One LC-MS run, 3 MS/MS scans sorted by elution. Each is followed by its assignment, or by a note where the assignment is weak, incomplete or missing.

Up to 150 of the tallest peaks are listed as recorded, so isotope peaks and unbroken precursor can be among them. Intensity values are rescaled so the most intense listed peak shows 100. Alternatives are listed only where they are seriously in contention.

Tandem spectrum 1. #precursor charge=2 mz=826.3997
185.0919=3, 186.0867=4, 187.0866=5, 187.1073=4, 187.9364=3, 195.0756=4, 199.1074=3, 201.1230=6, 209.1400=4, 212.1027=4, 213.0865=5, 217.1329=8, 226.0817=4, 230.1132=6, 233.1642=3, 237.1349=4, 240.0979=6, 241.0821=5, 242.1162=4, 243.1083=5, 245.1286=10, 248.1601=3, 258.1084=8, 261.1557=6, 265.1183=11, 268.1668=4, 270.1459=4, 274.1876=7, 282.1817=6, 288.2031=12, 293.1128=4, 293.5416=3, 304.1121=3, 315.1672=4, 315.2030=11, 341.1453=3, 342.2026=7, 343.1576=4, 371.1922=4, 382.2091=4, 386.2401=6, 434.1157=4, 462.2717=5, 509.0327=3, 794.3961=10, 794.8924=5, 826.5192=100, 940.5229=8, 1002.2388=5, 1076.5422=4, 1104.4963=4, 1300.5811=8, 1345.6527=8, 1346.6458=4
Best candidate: no peptide assigned
Observed mass: 1650.785 Da

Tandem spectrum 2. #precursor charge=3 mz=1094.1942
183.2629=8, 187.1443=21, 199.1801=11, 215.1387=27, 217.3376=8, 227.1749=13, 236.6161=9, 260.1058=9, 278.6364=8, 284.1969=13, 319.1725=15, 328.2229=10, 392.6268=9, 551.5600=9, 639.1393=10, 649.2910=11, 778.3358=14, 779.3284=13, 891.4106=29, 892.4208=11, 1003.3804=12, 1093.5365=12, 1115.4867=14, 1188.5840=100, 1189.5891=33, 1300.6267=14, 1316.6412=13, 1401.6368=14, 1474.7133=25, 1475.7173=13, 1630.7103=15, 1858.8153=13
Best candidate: unassigned
Observed mass: 3279.561 Da

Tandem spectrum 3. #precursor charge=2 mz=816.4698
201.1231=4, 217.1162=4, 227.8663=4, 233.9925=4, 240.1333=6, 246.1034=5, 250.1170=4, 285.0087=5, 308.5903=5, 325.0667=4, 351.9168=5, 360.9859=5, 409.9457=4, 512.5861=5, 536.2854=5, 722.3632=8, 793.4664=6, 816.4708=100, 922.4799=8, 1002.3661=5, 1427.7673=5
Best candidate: no peptide assigned
Observed mass: 1630.925 Da

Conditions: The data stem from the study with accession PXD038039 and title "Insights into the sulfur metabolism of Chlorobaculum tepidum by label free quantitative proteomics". This sample is of Chlorobaculum tepidum TLS origin. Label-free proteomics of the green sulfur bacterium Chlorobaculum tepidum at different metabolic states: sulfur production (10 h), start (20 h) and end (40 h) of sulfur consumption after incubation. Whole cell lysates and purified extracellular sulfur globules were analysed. The sample: material: whole cell lysate; time: 20 hours post incubation. enzyme=trypsin. The technique used to fragment the peptides was HCD.